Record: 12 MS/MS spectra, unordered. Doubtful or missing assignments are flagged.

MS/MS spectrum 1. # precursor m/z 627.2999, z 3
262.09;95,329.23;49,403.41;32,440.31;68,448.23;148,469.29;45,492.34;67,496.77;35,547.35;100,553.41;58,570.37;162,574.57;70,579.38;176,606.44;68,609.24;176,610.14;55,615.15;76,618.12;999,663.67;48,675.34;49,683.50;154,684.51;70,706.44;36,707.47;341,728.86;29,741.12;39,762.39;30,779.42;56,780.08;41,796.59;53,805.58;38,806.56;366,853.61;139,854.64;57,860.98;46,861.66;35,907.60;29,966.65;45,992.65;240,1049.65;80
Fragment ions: no assignments
Top candidate: not identified
Measured neutral mass: 1878.878 Da

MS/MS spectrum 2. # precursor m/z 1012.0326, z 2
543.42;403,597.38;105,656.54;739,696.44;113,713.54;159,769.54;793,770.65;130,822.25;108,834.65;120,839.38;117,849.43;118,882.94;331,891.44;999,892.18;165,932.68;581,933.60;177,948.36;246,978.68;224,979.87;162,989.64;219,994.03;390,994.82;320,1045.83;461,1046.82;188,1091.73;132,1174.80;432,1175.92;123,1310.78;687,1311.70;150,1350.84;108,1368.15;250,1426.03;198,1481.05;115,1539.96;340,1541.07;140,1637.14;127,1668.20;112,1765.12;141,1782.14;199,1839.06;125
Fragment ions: no assignments
Top candidate: none found
Measured neutral mass: 2022.051 Da

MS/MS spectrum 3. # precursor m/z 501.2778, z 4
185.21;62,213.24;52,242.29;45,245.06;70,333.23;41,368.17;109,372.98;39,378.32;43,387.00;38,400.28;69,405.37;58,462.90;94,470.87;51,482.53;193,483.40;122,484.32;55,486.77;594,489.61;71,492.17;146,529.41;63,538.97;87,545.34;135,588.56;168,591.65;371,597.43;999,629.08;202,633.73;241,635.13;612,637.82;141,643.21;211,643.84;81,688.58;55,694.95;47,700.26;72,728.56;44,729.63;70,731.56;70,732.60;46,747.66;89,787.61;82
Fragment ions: no assignments
Top candidate: none found
Measured neutral mass: 2001.082 Da

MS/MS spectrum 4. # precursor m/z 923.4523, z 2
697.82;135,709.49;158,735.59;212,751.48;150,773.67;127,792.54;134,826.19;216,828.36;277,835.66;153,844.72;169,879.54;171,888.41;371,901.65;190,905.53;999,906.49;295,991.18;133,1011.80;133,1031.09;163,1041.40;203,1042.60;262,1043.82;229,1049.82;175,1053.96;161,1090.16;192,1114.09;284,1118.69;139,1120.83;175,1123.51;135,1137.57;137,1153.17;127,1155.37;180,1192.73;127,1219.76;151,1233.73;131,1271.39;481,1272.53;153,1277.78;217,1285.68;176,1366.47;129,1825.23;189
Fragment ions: no assignments
Top candidate: unidentified
Measured neutral mass: 1844.890 Da

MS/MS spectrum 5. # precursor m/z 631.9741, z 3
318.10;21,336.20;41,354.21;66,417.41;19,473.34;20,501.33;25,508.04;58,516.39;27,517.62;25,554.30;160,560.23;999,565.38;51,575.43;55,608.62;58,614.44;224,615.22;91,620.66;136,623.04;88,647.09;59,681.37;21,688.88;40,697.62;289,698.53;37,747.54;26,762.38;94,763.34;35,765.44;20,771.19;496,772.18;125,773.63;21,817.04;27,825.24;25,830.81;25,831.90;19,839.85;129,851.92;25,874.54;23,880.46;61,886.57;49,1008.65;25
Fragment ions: 336.20 b(3)-H2O, 354.21 b(3), 501.33 b(4), 508.04 y(9)++, 516.39 y(5), 554.30 y(14)-H2O+++ or y(14)-NH3+++, 560.23 y(14)+++, 565.38 y(10)++, 647.09 y(11)++, 697.62 y(12)++, 762.38 y(13)-NH3++ or y(13)-H2O++, 765.44 b(6), 771.19 y(13)++, 839.85 y(14)++, 874.54 b(15)++, 880.46 b(7), 886.57 y(8)
Top candidate: SEHFTYDKNQQVNGVK
Certainty: 99%
Close rivals: none close
Modifications: none
Theoretical neutral mass: 1892.9017 Da
Cleavages seen: 9 of 15
Source protein: Aerobic glycerol-3-phosphate dehydrogenase (glpD, Q99UH2)
Organism: Staphylococcus aureus
Measured neutral mass: 1892.900 Da

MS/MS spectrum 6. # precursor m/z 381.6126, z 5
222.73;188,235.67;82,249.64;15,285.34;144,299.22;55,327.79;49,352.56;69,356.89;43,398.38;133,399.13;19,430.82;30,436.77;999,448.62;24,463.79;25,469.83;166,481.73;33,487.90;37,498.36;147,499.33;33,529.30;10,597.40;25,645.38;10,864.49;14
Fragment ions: 222.73 y(3)++, 299.22 b(5)++, 356.89 b(6)++, 398.38 y(10)+++, 436.77 y(11)+++, 469.83 y(12)+++, 487.90 b(13)+++, 498.36 b(4), 499.33 b(4) isotope, 597.40 b(5)
Top candidate: IREVVDGYKVEGDLRR
Certainty: 90%
Close rivals: none close
Modifications: none
Theoretical neutral mass: 1903.0276 Da
Cleavages seen: 4 of 15
Source protein: Small ribosomal subunit protein uS13 (rpsM, A6QJ68)
Organism: Staphylococcus aureus
Measured neutral mass: 1903.027 Da

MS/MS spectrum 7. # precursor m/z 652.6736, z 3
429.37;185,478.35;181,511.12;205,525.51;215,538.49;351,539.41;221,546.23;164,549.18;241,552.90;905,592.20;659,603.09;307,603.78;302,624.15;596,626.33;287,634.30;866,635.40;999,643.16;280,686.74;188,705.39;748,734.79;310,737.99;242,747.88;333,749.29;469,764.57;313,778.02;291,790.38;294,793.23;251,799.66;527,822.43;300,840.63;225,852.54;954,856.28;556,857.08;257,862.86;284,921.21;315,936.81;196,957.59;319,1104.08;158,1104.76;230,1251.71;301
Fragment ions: 429.37 y(4), 552.90 b(10)++, 592.20 y(5), 626.33 b(11)++, 705.39 y(6), 764.57 b(13)++, 852.54 y(7), 856.28 y(15)++, 957.59 b(9), 1104.76 b(10), 1251.71 b(11)
Top candidate: IMSLNGLNNFFIYPGQK
Certainty: 90%
Close rivals: none close
Modifications: none
Theoretical neutral mass: 1954.9975 Da
Cleavages seen: 6 of 16
Measured neutral mass: 1954.999 Da

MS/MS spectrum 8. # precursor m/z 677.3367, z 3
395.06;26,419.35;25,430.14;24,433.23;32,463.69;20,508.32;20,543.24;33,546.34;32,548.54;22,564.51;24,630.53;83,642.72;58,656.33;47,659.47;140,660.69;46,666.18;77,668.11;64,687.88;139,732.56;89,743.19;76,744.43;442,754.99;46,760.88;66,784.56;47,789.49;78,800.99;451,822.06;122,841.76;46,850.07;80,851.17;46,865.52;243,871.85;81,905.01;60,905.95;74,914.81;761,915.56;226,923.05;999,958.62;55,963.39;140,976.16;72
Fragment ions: 430.14 b(4), 433.23 y(3), 543.24 b(5), 546.34 y(4), 630.53 y(10)++, 656.33 b(6), 659.47 y(5), 687.88 y(11)++, 744.43 y(12)++, 800.99 y(13)++, 865.52 y(14)++, 923.05 y(15)++, 958.62 y(16)++
Top candidate: NADELLDEDVEKLIEER
Certainty: 99%
Close rivals: none close
Modifications: none
Theoretical neutral mass: 2028.9851 Da
Cleavages seen: 10 of 16
Source protein: Cysteine--tRNA ligase (cysS, A6QEI2)
Organism: Staphylococcus aureus
Measured neutral mass: 2028.988 Da

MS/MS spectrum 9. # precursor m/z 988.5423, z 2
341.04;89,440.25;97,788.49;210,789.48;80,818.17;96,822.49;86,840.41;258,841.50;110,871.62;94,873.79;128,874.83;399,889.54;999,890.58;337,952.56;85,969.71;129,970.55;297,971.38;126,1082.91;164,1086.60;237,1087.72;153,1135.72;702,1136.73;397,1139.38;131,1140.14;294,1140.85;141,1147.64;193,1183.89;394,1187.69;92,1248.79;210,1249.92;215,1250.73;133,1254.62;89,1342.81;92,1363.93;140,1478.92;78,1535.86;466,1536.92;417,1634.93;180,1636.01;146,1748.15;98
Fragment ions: no assignments
Top candidate: not identified
Measured neutral mass: 1975.070 Da

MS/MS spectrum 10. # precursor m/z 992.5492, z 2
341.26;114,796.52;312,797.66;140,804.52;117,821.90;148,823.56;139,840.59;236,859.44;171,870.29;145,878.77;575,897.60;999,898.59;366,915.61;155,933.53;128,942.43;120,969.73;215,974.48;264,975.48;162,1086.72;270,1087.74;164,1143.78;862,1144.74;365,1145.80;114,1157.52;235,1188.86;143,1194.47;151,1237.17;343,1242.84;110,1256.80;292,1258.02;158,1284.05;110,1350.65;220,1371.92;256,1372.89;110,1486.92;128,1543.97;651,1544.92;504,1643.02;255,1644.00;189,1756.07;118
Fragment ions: no assignments
Top candidate: unidentified
Measured neutral mass: 1983.084 Da

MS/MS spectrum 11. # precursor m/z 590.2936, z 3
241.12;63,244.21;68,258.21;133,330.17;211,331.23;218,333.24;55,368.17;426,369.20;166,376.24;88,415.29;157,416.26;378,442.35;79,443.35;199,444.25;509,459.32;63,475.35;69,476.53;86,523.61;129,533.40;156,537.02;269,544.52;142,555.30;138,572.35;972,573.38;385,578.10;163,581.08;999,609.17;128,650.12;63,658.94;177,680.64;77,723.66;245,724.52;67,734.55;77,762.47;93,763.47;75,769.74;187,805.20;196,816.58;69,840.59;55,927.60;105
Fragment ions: no assignments
Top candidate: unknown
Measured neutral mass: 1767.859 Da

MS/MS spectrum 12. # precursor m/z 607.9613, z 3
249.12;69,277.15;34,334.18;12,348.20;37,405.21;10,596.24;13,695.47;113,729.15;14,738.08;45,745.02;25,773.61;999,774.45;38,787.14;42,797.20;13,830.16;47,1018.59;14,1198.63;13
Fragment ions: no assignments
Top candidate: no reliable match
Measured neutral mass: 1820.862 Da

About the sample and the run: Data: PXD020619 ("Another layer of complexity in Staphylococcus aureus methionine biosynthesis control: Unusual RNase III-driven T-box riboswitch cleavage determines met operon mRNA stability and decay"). The sample was obtained from Staphylococcus aureus subsp. aureus str. Newman. Digestion enzyme: trypsin. MS2 resolution: low (0.5 m/z tolerance).